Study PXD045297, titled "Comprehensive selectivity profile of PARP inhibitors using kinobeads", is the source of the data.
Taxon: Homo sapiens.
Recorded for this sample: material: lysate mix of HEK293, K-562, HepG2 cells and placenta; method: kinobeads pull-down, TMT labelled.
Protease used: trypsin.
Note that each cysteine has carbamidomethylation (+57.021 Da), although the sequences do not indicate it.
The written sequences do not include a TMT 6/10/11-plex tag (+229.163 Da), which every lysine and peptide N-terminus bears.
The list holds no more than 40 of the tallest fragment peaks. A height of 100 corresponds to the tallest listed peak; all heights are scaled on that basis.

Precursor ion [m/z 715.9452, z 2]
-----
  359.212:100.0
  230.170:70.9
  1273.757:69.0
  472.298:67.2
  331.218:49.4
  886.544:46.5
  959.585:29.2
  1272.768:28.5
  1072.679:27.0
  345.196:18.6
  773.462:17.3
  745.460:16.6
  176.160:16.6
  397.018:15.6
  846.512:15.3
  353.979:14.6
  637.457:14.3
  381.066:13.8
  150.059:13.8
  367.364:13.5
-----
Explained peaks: 745.46: y(7) | 846.51: y(8) | 959.59: y(9) | 1072.68: y(10) | 359.21: b(1) | 472.30: b(2) | 773.46: b(5) | 886.54: b(6) | 331.22: a(1) | 230.17: intact tag
Ranking:
* EIITSILLSGR	99%
PTMs: only the fixed ones; Chemical formula: C61[13C]4H116N15[15N]O19; Theoretical neutral mass: 1429.8707 Da; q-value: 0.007; Protein: Protein-tyrosine kinase 2-beta (PTK2B, Q14289); Observed mass: 1429.876 Da